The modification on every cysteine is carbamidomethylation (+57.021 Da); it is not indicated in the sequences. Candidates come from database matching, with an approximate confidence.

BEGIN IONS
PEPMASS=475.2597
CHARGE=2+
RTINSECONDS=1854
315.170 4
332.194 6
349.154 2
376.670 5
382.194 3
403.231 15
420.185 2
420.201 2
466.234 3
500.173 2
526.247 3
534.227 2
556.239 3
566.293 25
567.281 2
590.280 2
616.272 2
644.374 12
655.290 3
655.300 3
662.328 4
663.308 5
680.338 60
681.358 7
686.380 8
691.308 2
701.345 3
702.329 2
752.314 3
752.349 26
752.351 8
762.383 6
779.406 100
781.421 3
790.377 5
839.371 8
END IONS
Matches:
- AVVNYAQGK, 99%
Mods: none | Formula: C42H68N12O13 | Calculated monoisotopic mass: 948.5029 Da | Error: +2.1 ppm | Bond coverage: 5 of 8 | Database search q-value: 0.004 | Observed mass: 948.505 Da | Residues the ladder does not order: A1-V2, Q7-K9
Interpreted peaks:
315.170,y3-NH3
332.194,y3
349.154,internal NYA
403.231,y4
420.185,internal YAQG
566.293,y5
663.308,y6-NH3
680.338,y6
762.383,y7-NH3
779.406,y7

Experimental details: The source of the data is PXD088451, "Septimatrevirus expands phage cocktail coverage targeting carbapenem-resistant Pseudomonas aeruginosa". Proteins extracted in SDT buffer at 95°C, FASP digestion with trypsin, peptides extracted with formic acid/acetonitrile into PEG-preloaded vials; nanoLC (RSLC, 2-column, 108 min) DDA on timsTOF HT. The proteins were cleaved with trypsin. The data come from timsTOF HT.